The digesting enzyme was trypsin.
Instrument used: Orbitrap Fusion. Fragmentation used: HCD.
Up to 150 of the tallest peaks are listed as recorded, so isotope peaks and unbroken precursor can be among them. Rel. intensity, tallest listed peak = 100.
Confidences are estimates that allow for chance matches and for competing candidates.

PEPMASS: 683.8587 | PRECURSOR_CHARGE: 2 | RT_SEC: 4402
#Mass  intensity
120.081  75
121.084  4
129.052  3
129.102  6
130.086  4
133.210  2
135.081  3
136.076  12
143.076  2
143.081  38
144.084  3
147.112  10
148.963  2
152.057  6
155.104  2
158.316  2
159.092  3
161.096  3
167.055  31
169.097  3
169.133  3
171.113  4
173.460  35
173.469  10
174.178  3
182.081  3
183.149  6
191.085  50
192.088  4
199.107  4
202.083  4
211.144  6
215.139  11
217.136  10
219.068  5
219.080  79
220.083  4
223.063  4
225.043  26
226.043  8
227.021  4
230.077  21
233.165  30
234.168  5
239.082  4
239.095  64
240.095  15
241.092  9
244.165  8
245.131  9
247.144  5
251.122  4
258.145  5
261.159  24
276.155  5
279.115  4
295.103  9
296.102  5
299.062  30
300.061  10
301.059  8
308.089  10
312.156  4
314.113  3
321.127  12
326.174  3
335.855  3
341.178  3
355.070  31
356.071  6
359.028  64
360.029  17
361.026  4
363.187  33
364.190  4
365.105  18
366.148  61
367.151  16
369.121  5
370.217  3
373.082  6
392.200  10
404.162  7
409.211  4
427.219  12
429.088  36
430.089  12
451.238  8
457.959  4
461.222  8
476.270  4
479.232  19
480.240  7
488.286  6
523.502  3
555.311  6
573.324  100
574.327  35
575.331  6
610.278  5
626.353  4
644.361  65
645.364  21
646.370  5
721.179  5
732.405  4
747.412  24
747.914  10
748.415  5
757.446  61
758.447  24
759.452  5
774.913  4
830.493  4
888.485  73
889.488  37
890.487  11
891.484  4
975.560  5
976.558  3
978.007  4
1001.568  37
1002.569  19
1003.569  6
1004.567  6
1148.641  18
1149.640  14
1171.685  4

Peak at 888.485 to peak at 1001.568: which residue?
Measured gap 113.083 versus residue mass 113.084: a match to leucine or isoleucine (L/I).

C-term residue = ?
Lysine (K).

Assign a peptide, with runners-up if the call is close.
SMFLMLAPLSEK
ID confidence: almost certain, 99%

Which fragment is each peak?
m/z 120.081: immonium F
m/z 121.084: immonium F isotope
m/z 129.102: y1-H2O
m/z 130.086: y1-NH3
m/z 147.112: y1
m/z 169.097: int. AP
m/z 183.149: int. PL-CO
m/z 191.085: a2
m/z 192.088: a2 isotope
m/z 211.144: int. PL
m/z 217.136: int. LM-CO
m/z 219.080: b2
m/z 220.083: b2 isotope
m/z 233.165: int. FL-CO
m/z 234.168: int. FL-CO isotope
m/z 245.131: int. LM
m/z 251.122: int. MF-CO
m/z 258.145: y2-H2O
m/z 261.159: int. FL
m/z 276.155: y2
m/z 279.115: int. MF
m/z 363.187: y3
m/z 364.190: y3 isotope
m/z 366.148: b3
m/z 367.151: b3 isotope
m/z 370.217: y7-H2O(2+)
m/z 392.200: int. MFL
m/z 427.219: int. PLSE
m/z 451.238: a4
m/z 461.222: b4-H2O
m/z 476.270: y4
m/z 479.232: b4
m/z 480.240: b4 isotope
m/z 555.311: y5-H2O
m/z 573.324: y5
m/z 574.327: y5 isotope
m/z 575.331: y5 2nd isotope
m/z 610.278: b5
m/z 626.353: y6-H2O
m/z 644.361: y6
m/z 645.364: y6 isotope
m/z 646.370: y6 2nd isotope
m/z 757.446: y7
m/z 758.447: y7 isotope
m/z 759.452: y7 2nd isotope
m/z 888.485: y8
m/z 889.488: y8 isotope
m/z 890.487: y8 2nd isotope
m/z 891.484: y8 3rd isotope
m/z 1001.568: y9
m/z 1002.569: y9 isotope
m/z 1003.569: y9 2nd isotope
m/z 1004.567: y9 3rd isotope
m/z 1148.641: y10
m/z 1149.640: y10 isotope